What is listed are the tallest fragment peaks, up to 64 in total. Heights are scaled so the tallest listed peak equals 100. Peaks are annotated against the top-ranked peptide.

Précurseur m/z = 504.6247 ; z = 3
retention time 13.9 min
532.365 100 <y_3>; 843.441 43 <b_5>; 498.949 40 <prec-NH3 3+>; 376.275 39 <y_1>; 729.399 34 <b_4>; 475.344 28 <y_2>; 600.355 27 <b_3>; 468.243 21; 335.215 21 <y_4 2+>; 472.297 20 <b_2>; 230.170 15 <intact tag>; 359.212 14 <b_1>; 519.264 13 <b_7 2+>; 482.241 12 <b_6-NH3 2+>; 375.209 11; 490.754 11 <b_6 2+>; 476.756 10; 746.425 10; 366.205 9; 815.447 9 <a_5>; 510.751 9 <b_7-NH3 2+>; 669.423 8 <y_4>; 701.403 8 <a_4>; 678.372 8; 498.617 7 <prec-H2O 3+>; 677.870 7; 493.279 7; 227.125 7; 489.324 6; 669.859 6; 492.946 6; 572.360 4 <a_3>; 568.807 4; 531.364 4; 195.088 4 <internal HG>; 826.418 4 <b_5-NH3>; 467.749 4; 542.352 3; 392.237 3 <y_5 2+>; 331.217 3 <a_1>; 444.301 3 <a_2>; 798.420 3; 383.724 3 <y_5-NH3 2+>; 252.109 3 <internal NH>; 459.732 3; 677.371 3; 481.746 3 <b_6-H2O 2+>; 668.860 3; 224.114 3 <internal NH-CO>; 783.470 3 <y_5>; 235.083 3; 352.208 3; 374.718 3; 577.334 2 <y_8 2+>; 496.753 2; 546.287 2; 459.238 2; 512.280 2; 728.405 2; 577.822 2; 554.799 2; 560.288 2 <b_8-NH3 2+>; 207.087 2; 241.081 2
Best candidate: (tmt)-ELQENHGVK(tmt) (99%)
Modified residues: a TMT 6/10/11-plex tag on the N-terminus and a TMT 6/10/11-plex tag on K9; Chemical formula: C60[13C]8H112N16[15N]2O20; Share of listed intensity explained: 76%; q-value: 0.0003; Precursor neutral mass: 1510.852 Da; Order not shown by the fragments: none

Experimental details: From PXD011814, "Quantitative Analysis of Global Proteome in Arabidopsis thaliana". Source organism: Arabidopsis thaliana. Peptides were generated by digestion with trypsin. Which instrument and fragmentation? Q Exactive and HCD.